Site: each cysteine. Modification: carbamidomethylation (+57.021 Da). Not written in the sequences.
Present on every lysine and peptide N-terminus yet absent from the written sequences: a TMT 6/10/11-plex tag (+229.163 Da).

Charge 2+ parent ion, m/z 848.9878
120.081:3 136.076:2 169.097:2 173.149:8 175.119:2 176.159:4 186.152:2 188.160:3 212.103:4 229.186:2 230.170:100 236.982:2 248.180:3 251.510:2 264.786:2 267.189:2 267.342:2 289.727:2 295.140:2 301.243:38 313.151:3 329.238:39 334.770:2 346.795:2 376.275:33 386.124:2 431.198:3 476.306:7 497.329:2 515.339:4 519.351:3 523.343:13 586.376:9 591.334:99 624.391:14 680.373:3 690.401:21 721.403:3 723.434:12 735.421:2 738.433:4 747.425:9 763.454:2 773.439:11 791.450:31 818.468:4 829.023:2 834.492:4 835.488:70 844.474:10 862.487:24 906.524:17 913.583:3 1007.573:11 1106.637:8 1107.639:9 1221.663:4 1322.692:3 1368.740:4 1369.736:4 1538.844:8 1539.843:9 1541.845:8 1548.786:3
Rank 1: VFDVTAPNTFK
Probability correct: 99%
Molecular formula: C74[13C]8H127N15[15N]2O21; Precursor error: +0.5 ppm; Share of listed intensity explained: 83%; Bonds covered: 10 of 10; Protein: Ras-related protein Rab-7a (RAB7A, P51149); Location: 87-97; Taxon: Homo sapiens; Precursor neutral mass: 1695.961 Da; Cleavage: one end was not made by the enzyme; Order not shown by the fragments: none
Explained peaks:
120.08 Imm-F
169.10 int AP
212.10 int PN
230.17 intact tag
295.14 int PNT-H2O
301.24 a1
313.15 int PNT
329.24 b1
376.28 y1
476.31 b2
523.34 y2
591.33 b3
624.39 y3
690.40 b4
721.40 y4-NH3
738.43 y4
763.45 a5
773.44 b5-H2O
791.45 b5
818.47 y5-NH3
834.49 a6
835.49 y5
844.47 b6-H2O
862.49 b6
906.52 y6
1007.57 y7
1106.64 y8
1107.64 y8 iso1
1221.66 y9
1368.74 y10
1369.74 y10 iso1

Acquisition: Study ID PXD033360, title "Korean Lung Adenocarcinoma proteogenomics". The sample analysed here came from Homo sapiens. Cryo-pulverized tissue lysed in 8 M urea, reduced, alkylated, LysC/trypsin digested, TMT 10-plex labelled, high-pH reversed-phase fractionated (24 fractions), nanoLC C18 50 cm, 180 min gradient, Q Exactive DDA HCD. Conditions of this sample: material: lung tissue; clinical group: never-smoker lung adenocarcinoma without EGFR or ALK alteration; extract: tryptic peptides, high-pH reversed-phase fraction, global proteome; fraction: 12. Proteolysis was carried out with trypsin. Fragmentation by HCD; spectra measured on Q Exactive.